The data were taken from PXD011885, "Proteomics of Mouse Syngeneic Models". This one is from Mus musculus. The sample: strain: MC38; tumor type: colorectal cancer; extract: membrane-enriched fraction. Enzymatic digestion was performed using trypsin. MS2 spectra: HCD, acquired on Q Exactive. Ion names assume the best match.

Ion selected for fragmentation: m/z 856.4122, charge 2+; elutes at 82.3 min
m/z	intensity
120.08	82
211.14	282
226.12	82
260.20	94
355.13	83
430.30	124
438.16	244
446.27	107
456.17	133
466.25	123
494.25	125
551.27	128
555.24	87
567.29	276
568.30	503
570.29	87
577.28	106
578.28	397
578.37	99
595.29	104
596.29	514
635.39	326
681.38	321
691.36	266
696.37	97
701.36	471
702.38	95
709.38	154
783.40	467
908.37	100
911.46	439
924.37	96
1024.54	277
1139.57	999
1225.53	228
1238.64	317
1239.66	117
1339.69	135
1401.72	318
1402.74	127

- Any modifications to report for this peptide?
  No reportable modification.

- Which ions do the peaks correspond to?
  355.13: b3-H2O
446.27: y4
456.17: b4-H2O
555.24: b5-H2O
570.29: y10²⁺
696.37: y6
783.40: y7
911.46: y8
1024.54: y9
1139.57: y10
1238.64: y11
1339.69: y12

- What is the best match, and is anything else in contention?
  EDQTVDIQSSYLTGR [99%]

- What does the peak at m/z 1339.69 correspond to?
  What appears at m/z 1339.69 is y12, namely the last 12 residues (TVDIQSSYLTGR), charge 1+.

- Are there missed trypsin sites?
  Zero.

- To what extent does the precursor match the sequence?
  Calculated m/z: 856.4103; error: +2.2 ppm.